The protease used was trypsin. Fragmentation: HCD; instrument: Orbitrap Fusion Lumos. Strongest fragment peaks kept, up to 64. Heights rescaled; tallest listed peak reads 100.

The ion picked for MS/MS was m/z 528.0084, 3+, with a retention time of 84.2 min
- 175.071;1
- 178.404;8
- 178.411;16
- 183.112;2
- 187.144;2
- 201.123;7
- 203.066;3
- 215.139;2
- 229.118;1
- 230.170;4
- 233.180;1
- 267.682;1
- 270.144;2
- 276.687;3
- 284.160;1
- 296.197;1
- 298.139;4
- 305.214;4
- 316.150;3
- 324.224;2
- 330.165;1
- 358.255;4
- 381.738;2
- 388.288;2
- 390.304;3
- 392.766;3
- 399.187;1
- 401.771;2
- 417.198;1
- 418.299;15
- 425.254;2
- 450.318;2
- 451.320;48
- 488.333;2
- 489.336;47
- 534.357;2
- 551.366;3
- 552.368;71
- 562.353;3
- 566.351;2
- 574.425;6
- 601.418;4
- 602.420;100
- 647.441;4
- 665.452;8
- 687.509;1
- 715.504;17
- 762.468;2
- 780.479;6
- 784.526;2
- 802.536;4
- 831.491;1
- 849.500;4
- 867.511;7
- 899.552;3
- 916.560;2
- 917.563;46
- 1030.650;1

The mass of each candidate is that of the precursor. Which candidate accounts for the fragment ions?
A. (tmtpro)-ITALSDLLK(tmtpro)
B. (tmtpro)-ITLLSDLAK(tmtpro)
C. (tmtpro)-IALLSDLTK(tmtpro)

C ((tmtpro)-IALLSDLTK(tmtpro)).

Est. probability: 0.99
Fragment ions:
| m/z | ion |
|---|---|
| 175.071 | SD-28 internal |
| 183.112 | LS-18 internal |
| 187.144 | LT-28 internal |
| 201.123 | LS internal |
| 203.066 | SD internal |
| 215.139 | LT internal |
| 229.118 | DL internal |
| 267.682 | y2-18^2 |
| 276.687 | y2^2 |
| 298.139 | LSD-18 internal |
| 305.214 | tag ion |
| 316.150 | LSD internal |
| 324.224 | y3-18^2 |
| 330.165 | DLT internal |
| 381.738 | y4-18^2 |
| 390.304 | a1 |
| 417.198 | SDLT internal |
| 418.299 | b1 |
| 425.254 | y5-18^2 |
| 451.320 | y1 |
| 489.336 | b2 |
| 534.357 | y2-18 |
| 552.368 | y2 |
| 574.425 | a3 |
| 602.420 | b3 |
| 647.441 | y3-18 |
| 665.452 | y3 |
| 687.509 | a4 |
| 715.504 | b4 |
| 762.468 | y4-18 |
| 780.479 | y4 |
| 784.526 | b5-18 |
| 802.536 | b5 |
| 849.500 | y5-18 |
| 867.511 | y5 |
| 899.552 | b6-18 |
| 917.563 | b6 |
| 1030.650 | b7 |